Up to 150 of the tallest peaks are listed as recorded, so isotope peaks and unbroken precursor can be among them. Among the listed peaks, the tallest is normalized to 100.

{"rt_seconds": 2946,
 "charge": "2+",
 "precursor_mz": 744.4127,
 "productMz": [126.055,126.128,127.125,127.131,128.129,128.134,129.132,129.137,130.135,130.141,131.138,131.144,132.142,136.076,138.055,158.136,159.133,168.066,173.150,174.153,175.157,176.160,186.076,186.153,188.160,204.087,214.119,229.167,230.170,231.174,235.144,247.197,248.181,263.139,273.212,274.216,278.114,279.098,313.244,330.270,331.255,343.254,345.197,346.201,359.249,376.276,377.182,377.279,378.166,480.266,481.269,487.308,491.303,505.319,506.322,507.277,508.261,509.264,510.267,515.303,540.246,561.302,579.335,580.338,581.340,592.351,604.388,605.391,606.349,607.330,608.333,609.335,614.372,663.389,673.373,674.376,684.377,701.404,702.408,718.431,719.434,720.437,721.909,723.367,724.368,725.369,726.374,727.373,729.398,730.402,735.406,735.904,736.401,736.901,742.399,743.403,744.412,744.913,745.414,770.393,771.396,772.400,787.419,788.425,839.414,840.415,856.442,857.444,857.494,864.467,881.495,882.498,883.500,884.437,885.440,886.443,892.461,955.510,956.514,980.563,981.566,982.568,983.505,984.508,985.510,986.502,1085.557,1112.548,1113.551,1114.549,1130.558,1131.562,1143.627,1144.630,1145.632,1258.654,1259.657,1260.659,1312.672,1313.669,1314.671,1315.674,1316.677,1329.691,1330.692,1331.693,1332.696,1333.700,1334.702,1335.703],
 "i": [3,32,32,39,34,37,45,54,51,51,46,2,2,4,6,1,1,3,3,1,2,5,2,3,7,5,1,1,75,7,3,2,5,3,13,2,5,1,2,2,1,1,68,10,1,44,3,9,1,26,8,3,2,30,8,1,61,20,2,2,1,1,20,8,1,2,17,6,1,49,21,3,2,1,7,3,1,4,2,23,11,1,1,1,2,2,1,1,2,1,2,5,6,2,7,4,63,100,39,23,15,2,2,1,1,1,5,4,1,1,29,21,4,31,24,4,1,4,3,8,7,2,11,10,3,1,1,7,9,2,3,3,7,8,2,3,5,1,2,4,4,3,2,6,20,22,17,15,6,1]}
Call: (tmt)-DYVYNVEK(tmt) (secure)
Chemical formula: C63[13C]8H108N12[15N]2O20
Calculated monoisotopic mass: 1486.8073 Da
Precursor error: +2.4 ppm
Intensity explained: 86%
Cleavages seen: 7 of 7
Order not fixed by the main ion series: none
Ions assigned:
| m/z | ion |
|---|---|
| 376.276 | y1 |
| 505.319 | y2 |
| 604.388 | y3 |
| 718.431 | y4 |
| 881.495 | y5 |
| 980.563 | y6 |
| 1143.627 | y7 |
| 345.197 | b1 |
| 508.261 | b2 |
| 607.330 | b3 |
| 770.393 | b4 |
| 884.437 | b5 |
| 983.505 | b6 |
| 1112.548 | b7 |
| 359.249 | y1-NH3 |
| 487.308 | y2-H2O |
| 701.404 | y4-NH3 |
| 864.467 | y5-NH3 |
| 480.266 | a2 |
| 579.335 | a3 |
| 742.399 | a4 |
| 856.442 | a5 |
| 955.510 | a6 |
| 735.406 | prec-H2O++ |
| 735.904 | prec-NH3++ |
| 744.412 | prec++ |
| 214.119 | internal-NV |
| 235.144 | internal-YV-CO |
| 263.139 | internal-YV |
| 278.114 | internal-YN |
| 377.182 | internal-VYN |
| 540.246 | internal-YVYN |
| 136.076 | immonium Y |
| 230.170 | tag ion |
| 126.128 | reporter |
| 127.125 | reporter |
| 127.131 | reporter |
| 128.129 | reporter |
| 128.134 | reporter |
| 129.132 | reporter |
| 129.137 | reporter |
| 130.135 | reporter |
| 130.141 | reporter |
| 131.138 | reporter |
| 131.144 | reporter |
| 132.142 | reporter iso1 |
| 231.174 | tag ion iso1 |
| 346.201 | b1 iso1 |
| 377.279 | y1 iso1 |
| 481.269 | a2 iso1 |
| 506.322 | y2 iso1 |
| 509.264 | b2 iso1 |
| 510.267 | b2 iso2 |
| 580.338 | a3 iso1 |
| 581.340 | a3 iso2 |
| 605.391 | y3 iso1 |
| 608.333 | b3 iso1 |
| 609.335 | b3 iso2 |
| 702.408 | y4-NH3 iso1 |
| 719.434 | y4 iso1 |
| 720.437 | y4 iso2 |
| 736.401 | prec-NH3++ iso1 |
| 736.901 | prec-NH3++ iso2 |
| 743.403 | a4 iso1 |
| 744.913 | prec++ iso1 |
| 745.414 | prec++ iso2 |
| 771.396 | b4 iso1 |
| 772.400 | b4 iso2 |
| 857.444 | a5 iso1 |
| 882.498 | y5 iso1 |
| 883.500 | y5 iso2 |
| 885.440 | b5 iso1 |
| 886.443 | b5 iso2 |
| 956.514 | a6 iso1 |
| 981.566 | y6 iso1 |
| 982.568 | y6 iso2 |
| 984.508 | b6 iso1 |
| 985.510 | b6 iso2 |
| 1113.551 | b7 iso1 |
| 1114.549 | b7 iso2 |
| 1144.630 | y7 iso1 |
| 1145.632 | y7 iso2 |

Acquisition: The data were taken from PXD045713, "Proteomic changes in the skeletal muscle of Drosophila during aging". The sample analysed here came from Drosophila melanogaster. Sample details: run type: fraction series; strain: w1118; material: thorax (skeletal muscle), male; mixed conditions: age 1 week and 8 weeks; fraction: 13. enzyme=trypsin. Fragmentation by HCD; spectra measured on Orbitrap Fusion.